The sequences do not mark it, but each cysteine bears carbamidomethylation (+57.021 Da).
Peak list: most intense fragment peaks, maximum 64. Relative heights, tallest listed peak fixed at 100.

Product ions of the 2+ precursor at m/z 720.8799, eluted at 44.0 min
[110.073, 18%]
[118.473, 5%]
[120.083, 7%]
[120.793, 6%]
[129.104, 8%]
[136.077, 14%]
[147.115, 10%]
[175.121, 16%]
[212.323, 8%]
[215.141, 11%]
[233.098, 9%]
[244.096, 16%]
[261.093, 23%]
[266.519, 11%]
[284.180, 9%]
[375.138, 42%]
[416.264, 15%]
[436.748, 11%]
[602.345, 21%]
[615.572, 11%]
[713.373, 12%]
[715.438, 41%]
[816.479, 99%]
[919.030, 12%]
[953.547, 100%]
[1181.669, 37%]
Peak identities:
110.073: H immonium
175.121: y1
215.141: internal-TL
233.098: a2
244.096: internal-Q(+0.98)N
261.093: b2
375.138: b3
416.264: y3
602.345: y4
715.438: y5
816.479: y6
953.547: y7
Matches:
* MQ(+0.98)NLHTLWLQR - leaning
* MQN(+0.98)LHTLWLQR - doubtful
Too few site-determining ions to place the modification firmly.
Observed mass: 1439.745 Da

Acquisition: The origin of the sample is Homo sapiens. Digested with trypsin. Fragmentation technique: HCD.